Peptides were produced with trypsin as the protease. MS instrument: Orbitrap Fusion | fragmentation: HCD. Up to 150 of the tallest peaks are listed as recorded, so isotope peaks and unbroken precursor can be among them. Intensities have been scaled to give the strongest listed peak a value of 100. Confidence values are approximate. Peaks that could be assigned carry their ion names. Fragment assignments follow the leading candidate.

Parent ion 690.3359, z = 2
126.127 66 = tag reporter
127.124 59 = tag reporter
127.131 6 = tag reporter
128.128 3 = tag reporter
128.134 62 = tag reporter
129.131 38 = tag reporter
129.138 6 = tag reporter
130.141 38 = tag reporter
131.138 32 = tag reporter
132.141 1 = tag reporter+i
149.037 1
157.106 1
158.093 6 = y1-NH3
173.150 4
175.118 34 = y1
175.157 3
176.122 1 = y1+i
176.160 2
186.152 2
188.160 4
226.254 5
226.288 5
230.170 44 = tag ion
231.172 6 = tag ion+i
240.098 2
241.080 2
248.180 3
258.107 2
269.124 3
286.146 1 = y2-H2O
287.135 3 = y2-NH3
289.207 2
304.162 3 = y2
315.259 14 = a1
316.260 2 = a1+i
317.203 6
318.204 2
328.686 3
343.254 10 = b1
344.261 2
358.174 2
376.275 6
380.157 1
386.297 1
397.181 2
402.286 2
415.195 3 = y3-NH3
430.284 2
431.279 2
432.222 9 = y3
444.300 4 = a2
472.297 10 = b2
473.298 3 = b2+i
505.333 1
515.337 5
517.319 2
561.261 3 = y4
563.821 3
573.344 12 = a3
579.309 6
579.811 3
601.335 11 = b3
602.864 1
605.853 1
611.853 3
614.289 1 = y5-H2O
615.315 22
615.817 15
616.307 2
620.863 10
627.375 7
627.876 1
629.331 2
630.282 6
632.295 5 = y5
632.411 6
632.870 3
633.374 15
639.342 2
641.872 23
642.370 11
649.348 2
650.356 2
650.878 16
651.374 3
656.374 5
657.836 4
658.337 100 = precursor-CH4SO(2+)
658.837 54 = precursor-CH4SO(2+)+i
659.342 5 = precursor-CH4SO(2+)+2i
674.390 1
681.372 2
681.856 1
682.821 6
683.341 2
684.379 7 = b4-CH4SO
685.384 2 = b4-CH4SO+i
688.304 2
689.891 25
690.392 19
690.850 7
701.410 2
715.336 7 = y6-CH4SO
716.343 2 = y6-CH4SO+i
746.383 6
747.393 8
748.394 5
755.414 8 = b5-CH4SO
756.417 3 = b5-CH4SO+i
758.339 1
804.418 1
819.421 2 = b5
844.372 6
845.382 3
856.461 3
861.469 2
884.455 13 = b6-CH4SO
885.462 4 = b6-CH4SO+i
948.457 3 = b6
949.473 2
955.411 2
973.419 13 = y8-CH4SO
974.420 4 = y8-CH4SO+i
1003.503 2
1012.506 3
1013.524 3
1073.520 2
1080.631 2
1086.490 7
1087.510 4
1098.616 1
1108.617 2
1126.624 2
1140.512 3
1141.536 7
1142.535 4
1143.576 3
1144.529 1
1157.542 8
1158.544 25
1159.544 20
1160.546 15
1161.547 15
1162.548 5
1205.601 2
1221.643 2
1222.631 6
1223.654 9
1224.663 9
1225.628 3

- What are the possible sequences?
  [+229.1629]-IEEM[+15.9949]AEQER (secure)

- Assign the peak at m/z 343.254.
  m/z 343.254, ion b1, the first residue (I), charge 1+.

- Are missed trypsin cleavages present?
  Zero.

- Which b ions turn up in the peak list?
  b1, b2, b3, b5 and b6.